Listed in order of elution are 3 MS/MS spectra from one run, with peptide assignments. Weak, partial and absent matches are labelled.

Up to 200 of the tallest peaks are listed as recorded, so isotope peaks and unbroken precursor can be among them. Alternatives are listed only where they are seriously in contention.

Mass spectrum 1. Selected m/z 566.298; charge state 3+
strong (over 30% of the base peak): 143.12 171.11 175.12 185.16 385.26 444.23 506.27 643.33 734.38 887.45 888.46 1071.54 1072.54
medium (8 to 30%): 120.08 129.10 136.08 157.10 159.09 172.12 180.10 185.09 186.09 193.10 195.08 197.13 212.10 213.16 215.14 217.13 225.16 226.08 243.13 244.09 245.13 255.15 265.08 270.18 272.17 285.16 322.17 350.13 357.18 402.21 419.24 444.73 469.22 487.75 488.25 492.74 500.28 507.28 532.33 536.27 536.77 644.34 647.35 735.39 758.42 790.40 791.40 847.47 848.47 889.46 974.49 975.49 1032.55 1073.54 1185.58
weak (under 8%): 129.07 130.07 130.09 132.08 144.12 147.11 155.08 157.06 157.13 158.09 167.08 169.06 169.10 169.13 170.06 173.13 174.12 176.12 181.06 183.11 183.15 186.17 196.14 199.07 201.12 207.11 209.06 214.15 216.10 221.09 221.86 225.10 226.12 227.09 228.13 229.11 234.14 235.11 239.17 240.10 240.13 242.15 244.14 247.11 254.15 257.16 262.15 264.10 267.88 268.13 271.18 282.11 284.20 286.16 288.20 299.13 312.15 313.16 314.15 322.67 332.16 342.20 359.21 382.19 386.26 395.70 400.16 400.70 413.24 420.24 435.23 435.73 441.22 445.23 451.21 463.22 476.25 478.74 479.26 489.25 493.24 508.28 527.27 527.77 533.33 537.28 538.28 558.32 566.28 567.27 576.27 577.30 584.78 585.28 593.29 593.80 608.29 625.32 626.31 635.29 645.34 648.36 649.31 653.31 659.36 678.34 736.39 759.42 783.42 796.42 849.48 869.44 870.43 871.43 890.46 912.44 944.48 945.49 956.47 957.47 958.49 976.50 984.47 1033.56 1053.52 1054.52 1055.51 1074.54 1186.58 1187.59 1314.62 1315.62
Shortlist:
1) VAVLENPSPFHSPFR (very high, 98%)
Modified residues: none | Elemental formula: C79H117N21O21 | Residues whose order the peaks leave open: V1-A2, P13-F14
What each peak is: 120.08 = immonium F, 143.12 = a2, 144.12 = a2+i, 157.10 = internal PS-CO, 158.09 = y1-NH3, 167.08 = internal PS-H2O, 171.11 = b2, 172.12 = b2+i, 175.12 = y1, 176.12 = y1+i, 185.09 = internal PS, 185.16 = internal VL-CO, 186.17 = internal VL-CO+i, 212.10 = internal NP, 213.16 = internal VL, 215.14 = internal LE-CO, 216.10 = internal EN-CO, 225.10 = internal HS, 226.08 = internal EN-H2O, 227.09 = internal EN-H2O+i, 243.13 = internal LE, 244.09 = internal EN, 244.14 = internal LE+i, 245.13 = y4-NH3²⁺, 270.18 = b3, 271.18 = b3+i, 284.20 = internal AVL, 299.13 = internal NPS, 313.16 = y5-H2O²⁺, 322.17 = y5²⁺, 322.67 = y5²⁺+i, 332.16 = internal SPF, 342.20 = internal VLE, 357.18 = internal LEN, 382.19 = internal PFH, 395.70 = y6²⁺, 402.21 = y3-NH3, 413.24 = internal AVLE, 419.24 = y3, 420.24 = y3+i, 435.23 = y7-H2O²⁺, 435.73 = y7-H2O²⁺+i, 444.23 = y7²⁺, 444.73 = y7²⁺+i, 445.23 = y7²⁺+2i, 469.22 = internal SPFH, 478.74 = y8-H2O²⁺, 487.75 = y8²⁺, 489.25 = y4-NH3, 506.27 = y4, 507.28 = y4+i, 508.28 = y4+2i, 527.27 = y9-H2O²⁺, 527.77 = y9-H2O²⁺+i, 536.27 = y9²⁺, 536.77 = y9²⁺+i, 537.28 = y9²⁺+2i, 566.28 = internal PSPFH, 584.78 = y10-NH3²⁺, 585.28 = y10-NH3²⁺+i, 593.29 = y10²⁺, 593.80 = y10²⁺+i, 625.32 = y5-H2O, 626.31 = y5-NH3, 643.33 = y5, 644.34 = y5+i, 645.34 = y5+2i, 649.31 = y11-NH3²⁺, 653.31 = internal PSPFHS, 790.40 = y6, 791.40 = y6+i, 869.44 = y7-H2O, 870.43 = y7-NH3, 887.45 = y7, 888.46 = y7+i, 889.46 = y7+2i, 890.46 = y7+3i, 956.47 = y8-H2O, 957.47 = y8-H2O+i, 974.49 = y8, 975.49 = y8+i, 976.50 = y8+2i, 1053.52 = y9-H2O, 1054.52 = y9-NH3, 1055.51 = y9-NH3+i, 1071.54 = y9, 1072.54 = y9+i, 1073.54 = y9+2i, 1074.54 = y9+3i, 1185.58 = y10, 1186.58 = y10+i, 1187.59 = y10+2i, 1314.62 = y11, 1315.62 = y11+i

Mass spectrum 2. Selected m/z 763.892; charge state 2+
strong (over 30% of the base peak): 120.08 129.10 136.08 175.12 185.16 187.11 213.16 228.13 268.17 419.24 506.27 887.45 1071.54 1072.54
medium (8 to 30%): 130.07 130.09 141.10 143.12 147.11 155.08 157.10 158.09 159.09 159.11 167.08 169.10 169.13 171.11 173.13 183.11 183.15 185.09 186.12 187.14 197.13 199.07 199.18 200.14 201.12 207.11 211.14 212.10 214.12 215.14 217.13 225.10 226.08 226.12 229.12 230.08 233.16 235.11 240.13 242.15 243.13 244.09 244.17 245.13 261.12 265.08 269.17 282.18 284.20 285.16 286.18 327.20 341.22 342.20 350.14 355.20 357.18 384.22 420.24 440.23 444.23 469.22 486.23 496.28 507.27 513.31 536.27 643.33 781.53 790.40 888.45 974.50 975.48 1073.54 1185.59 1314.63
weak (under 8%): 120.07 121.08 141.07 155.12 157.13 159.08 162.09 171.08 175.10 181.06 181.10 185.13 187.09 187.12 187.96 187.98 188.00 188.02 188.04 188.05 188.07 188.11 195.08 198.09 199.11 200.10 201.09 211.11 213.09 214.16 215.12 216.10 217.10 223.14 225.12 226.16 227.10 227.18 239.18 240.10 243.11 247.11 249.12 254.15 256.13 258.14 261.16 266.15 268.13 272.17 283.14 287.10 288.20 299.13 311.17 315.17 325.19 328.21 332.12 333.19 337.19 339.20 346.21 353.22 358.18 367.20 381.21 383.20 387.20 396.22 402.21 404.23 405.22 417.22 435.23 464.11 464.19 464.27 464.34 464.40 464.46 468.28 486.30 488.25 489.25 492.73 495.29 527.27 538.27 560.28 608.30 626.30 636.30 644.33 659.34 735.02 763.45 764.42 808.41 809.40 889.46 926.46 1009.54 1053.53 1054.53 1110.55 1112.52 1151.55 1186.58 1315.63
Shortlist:
1) VLENPSPFHSPFR (very high, 99%)
Modified residues: none | Elemental formula: C71H103N19O19 | Residues whose order the peaks leave open: V1-L2, P11-F12
What each peak is: 120.08 = immonium F, 121.08 = immonium F+i, 158.09 = y1-NH3, 175.12 = y1, 185.16 = a2, 213.16 = b2, 214.16 = b2+i, 299.13 = internal NPS, 342.20 = b3, 357.18 = internal LEN, 402.21 = y3-NH3, 419.24 = y3, 420.24 = y3+i, 435.23 = y7-H2O²⁺, 444.23 = y7²⁺, 469.22 = internal SPFH, 488.25 = y4-H2O, 489.25 = y4-NH3, 506.27 = y4, 507.27 = y4+i, 527.27 = y9-H2O²⁺, 536.27 = y9²⁺, 626.30 = y5-NH3, 643.33 = y5, 644.33 = y5+i, 790.40 = y6, 887.45 = y7, 888.45 = y7+i, 889.46 = y7+2i, 974.50 = y8, 1053.53 = y9-H2O, 1054.53 = y9-NH3, 1071.54 = y9, 1072.54 = y9+i, 1073.54 = y9+2i, 1185.59 = y10, 1186.58 = y10+i, 1314.63 = y11, 1315.63 = y11+i

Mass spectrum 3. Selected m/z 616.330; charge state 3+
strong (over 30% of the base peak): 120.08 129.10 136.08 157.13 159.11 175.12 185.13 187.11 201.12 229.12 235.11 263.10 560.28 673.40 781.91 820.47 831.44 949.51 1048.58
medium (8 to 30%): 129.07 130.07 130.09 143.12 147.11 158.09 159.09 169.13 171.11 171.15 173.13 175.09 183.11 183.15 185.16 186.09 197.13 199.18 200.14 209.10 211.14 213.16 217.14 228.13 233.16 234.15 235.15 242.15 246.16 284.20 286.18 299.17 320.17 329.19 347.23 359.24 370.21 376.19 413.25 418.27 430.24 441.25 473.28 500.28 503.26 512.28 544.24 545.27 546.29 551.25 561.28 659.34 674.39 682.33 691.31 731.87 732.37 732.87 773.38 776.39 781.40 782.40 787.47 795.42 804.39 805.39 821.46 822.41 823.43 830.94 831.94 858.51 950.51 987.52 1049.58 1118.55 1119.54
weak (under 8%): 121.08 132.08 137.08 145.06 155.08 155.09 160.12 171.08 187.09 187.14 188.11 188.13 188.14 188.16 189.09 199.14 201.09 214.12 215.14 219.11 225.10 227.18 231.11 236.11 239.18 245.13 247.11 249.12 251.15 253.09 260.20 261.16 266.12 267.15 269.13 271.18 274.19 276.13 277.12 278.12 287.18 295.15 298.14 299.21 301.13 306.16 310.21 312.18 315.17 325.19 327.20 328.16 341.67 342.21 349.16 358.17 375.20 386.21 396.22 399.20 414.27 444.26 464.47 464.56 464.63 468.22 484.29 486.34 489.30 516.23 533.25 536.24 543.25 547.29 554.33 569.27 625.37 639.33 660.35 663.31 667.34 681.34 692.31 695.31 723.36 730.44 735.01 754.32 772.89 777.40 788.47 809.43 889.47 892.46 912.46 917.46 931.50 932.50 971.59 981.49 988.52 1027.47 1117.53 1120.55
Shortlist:
1) SVVVTSRPEAFQPHHR (moderate, 70%)
What each peak is: 120.08 = immonium F, 121.08 = immonium F+i, 158.09 = y1-NH3, 159.11 = a2, 160.12 = a2+i, 175.12 = y1, 187.11 = b2, 188.11 = b2+i, 286.18 = b3, 295.15 = y2-NH3, 298.14 = internal PEA, 312.18 = y2, 444.26 = internal VTSR, 546.29 = y4, 547.29 = y4+i, 681.34 = y11²⁺, 723.36 = y12-NH3²⁺, 731.87 = y12²⁺, 732.37 = y12²⁺+i, 732.87 = y12²⁺+2i, 772.89 = y13-NH3²⁺, 781.40 = y13²⁺, 781.91 = y13²⁺+i, 782.40 = y13²⁺+2i, 804.39 = y6-NH3, 805.39 = y6-NH3+i, 830.94 = y14²⁺, 831.44 = y14²⁺+i, 831.94 = y14²⁺+2i, 892.46 = y7, 1118.55 = y9

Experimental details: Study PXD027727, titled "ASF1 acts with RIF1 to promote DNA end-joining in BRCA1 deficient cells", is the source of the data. The sample derives from Homo sapiens. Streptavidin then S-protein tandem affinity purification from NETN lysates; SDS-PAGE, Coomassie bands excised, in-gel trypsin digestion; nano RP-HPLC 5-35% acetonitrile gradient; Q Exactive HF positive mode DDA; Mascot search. Experimental condition: strain: HEK293T; material: cells; genotype: overexpression of SFB-tagged ASF1B; treatment: bait: SFB-ASF1B; extract: tandem affinity purification. Proteins were digested with trypsin. Measured on Q Exactive HF (HCD).